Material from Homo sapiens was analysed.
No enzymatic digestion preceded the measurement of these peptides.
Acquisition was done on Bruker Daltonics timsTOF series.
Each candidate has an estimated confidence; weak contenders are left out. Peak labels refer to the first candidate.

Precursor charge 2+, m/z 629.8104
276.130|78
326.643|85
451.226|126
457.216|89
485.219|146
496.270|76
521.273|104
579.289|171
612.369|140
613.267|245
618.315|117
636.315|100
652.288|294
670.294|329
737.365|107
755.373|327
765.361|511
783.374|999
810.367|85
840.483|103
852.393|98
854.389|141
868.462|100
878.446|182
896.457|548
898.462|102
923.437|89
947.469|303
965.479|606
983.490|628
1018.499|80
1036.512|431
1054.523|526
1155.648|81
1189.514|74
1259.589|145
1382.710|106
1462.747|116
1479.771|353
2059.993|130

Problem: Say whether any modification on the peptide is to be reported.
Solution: The answer is no.

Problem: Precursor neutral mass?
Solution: The neutral mass is 1257.606 Da, from (m/z − 1.00728) × 2.

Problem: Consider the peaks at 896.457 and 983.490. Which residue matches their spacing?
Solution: Taking the difference yields 87.033, in agreement with serine (S), residue mass 87.032.

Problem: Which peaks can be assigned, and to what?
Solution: 276.130 -> y_2; 326.643 -> b_6-H2O++; 457.216 -> a_4; 485.219 -> b_4; 613.267 -> b_5; 652.288 -> b_6-H2O; 670.294 -> b_6; 755.373 -> a_7; 765.361 -> b_7-H2O; 783.374 -> b_7; 868.462 -> a_8; 878.446 -> b_8-H2O; 896.457 -> b_8; 965.479 -> b_9-H2O; 983.490 -> b_9; 1036.512 -> b_10-H2O; 1054.523 -> b_10

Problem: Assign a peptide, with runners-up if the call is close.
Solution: EAFHQGLISAW
Estimated probability: 99%